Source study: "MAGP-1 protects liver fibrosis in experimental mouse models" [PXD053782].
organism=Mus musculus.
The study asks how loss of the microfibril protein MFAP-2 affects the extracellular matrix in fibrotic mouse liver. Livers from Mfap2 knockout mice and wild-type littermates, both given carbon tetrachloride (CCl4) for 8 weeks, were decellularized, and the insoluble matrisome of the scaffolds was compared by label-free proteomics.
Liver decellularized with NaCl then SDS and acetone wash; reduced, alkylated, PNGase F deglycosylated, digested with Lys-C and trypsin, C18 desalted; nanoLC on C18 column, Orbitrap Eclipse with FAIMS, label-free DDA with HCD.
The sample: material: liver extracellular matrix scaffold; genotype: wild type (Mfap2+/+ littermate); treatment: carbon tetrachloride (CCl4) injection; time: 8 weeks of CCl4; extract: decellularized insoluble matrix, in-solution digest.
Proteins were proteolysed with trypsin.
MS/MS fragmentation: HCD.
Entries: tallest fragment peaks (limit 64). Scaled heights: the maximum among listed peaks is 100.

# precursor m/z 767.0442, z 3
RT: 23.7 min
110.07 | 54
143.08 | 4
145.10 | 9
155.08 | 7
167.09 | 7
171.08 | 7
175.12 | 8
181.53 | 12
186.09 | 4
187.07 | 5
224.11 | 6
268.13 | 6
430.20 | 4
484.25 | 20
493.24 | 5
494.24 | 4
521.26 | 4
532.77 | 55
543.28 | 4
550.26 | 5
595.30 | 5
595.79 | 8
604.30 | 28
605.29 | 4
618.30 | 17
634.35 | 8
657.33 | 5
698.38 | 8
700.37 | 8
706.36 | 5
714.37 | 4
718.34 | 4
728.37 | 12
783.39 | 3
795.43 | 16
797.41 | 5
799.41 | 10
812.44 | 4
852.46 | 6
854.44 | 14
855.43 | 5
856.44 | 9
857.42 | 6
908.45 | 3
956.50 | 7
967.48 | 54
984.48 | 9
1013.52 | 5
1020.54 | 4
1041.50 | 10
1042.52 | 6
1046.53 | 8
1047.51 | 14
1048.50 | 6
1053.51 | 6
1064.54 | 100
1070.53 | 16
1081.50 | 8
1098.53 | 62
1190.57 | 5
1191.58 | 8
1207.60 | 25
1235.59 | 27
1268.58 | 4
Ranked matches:
- RGSELGGAAGQGGHPP(+15.99)GYTSLASR	0.90
Mods: oxidation on P16
Elemental formula: C95H151N33O34
Monoisotopic mass: 2298.1101 Da
Matched intensity: 73%
Organism: Mus musculus
Residues whose order the peaks leave open: R1-E4, G10-Q11, T19-S23
Labelled peaks:
y10	1064.54
b13	1098.53
y10^2	532.77
y9	967.48
Imm-H	110.07
b14	1235.59
a14	1207.60
y9^2	484.25
b14^2	618.30
a13	1070.53
y10-NH3	1047.51
y8	854.44
b8	728.37
b9	799.41
b12	1041.50
b11	984.48
b13-NH3	1081.50
y1	175.12
y10-H2O	1046.53
a8	700.37
y6	634.35
a11	956.50
int P(+15.99)G	171.08
int PP(+15.99)G	268.13
b7	657.33
y7	797.41
b4	430.20
int GQ	186.09
int AA	143.08
b5	543.28
b12^2	521.26